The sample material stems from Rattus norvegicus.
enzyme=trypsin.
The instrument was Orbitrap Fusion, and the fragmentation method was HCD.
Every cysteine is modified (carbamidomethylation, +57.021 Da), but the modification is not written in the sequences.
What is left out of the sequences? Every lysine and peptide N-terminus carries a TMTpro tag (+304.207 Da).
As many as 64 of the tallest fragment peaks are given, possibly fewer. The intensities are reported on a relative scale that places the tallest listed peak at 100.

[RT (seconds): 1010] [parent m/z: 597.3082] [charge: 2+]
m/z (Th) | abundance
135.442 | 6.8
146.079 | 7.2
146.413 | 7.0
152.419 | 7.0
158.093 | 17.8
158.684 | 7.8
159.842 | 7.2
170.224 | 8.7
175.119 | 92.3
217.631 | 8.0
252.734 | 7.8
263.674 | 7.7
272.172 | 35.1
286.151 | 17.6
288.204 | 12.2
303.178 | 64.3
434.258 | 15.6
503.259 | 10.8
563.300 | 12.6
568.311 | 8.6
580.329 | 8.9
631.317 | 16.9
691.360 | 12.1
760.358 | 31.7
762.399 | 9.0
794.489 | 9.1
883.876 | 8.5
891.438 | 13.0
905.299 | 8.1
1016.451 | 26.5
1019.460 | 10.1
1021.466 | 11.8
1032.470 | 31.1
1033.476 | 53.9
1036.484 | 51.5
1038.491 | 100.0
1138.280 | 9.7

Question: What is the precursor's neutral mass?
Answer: Multiplying (m/z − 1.00728) by 2 gives a neutral mass of 1192.602 Da.

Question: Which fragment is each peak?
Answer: 175.119 y1+ +R, 303.178 y3+ +AG, 503.259 y5+ +AE, 631.317 y6+ +Q, 760.358 y7+ +E, 434.258 b1+ +E, 563.300 b2+ +E, 691.360 b3+ +Q, 762.399 b4+ +A, 891.438 b5+ +E, 158.093 y1-NH3+, 286.151 y3-NH3+

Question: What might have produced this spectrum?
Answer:
- EEQAEAGR (99%)

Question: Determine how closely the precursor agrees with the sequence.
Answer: The calculated m/z comes out at 597.3077, for an error of +0.8 ppm.